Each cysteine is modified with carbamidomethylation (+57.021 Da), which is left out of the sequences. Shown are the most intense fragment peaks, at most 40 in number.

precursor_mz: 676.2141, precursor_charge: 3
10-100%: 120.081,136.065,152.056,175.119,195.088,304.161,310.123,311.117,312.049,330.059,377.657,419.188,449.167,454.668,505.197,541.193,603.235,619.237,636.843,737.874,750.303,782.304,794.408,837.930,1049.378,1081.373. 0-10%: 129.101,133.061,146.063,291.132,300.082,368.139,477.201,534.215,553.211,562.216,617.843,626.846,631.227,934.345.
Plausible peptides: {"(ac)-MHGHGGYDS(ph)DFS(ph)DDER": "secure"}
Modified residues: acetylation on the N-terminus, phosphorylation on S9 and phosphorylation on S12
Chemical formula: C76H105N23O37P2S
Explained intensity: 48%
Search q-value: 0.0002
From protein: Protein FRA10AC1 (FRA10AC1, Q70Z53)
Protein positions: 1-16
Organism: Homo sapiens
Neutral mass: 2025.620 Da
Order taken from the database: M1-H2, S9-S12
Explained peaks: 175.12: y1, 304.16: y2, 419.19: y3, 534.22: y4, 311.12: b2, 368.14: b3, 505.20: b4, 562.22: b5, 619.24: b6, 310.12: b6 2+, 782.30: b7, 449.17: b8 2+, 603.24: y5-H3PO4, 750.30: y6-H3PO4, 1081.37: b10-H3PO4, 541.19: b10-H3PO4 2+, 146.06: a1, 477.20: a4, 195.09: HG internal, 120.08: imm. F

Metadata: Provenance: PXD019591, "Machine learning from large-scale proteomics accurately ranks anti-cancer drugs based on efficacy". Taxon: Homo sapiens. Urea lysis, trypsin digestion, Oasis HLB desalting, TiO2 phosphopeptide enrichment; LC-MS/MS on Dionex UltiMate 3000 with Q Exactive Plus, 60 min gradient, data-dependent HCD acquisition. Sample details: material: cancer cell line. Proteolysis: trypsin. The experiment used Q Exactive Plus as its mass spectrometer.